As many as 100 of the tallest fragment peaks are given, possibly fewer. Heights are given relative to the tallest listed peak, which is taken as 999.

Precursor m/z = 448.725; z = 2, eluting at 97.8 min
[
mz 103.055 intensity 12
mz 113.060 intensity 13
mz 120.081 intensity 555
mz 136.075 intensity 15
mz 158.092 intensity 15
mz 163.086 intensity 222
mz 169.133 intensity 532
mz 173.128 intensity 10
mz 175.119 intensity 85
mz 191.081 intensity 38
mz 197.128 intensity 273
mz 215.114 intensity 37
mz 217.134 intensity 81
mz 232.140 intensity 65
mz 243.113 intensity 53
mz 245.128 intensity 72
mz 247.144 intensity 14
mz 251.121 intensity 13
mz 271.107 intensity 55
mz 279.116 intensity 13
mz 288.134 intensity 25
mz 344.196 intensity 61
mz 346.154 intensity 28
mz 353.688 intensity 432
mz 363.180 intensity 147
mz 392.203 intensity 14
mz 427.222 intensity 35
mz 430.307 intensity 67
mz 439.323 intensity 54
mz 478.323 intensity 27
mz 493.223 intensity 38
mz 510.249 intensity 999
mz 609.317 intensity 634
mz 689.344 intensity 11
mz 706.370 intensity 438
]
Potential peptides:
  [Carbamyl]-FPVFMGR - 99%
Mods: carbamylation on the N-terminus | Formula: C42H61N11O9S | Calculated monoisotopic mass: 895.4374 Da | Matched intensity: 90% | Bonds covered: 6 of 6 | Protein: Plasma protease C1 inhibitor (SERPING1, P05155) | Location: 488-494 | Protein's organism: Homo sapiens | Precursor neutral mass: 895.435 Da | Order not fixed by the main ion series: none
Peak assignments: {"y1": 175.119, "y2": 232.140, "y3": 363.180, "y4": 510.249, "y5": 609.317, "y6": 706.370, "y6(2+)": 353.688, "b1": 191.081, "b2": 288.134, "y1-17": 158.092, "y2-17": 215.114, "y3-17": 346.154, "y4-17": 493.223, "y6-17": 689.344, "a1": 163.086, "internal PV-28": 169.133, "internal PV": 197.128, "internal VF": 247.144, "internal FM-28": 251.121, "internal FM": 279.116, "internal PVF": 344.196, "immonium F": 120.081}

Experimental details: Material from Homo sapiens was analysed. Experimental condition: extract: depleted plasma, basic reversed-phase peptide fraction; fraction: 8. Protease: trypsin. For these spectra the fragmentation method was HCD.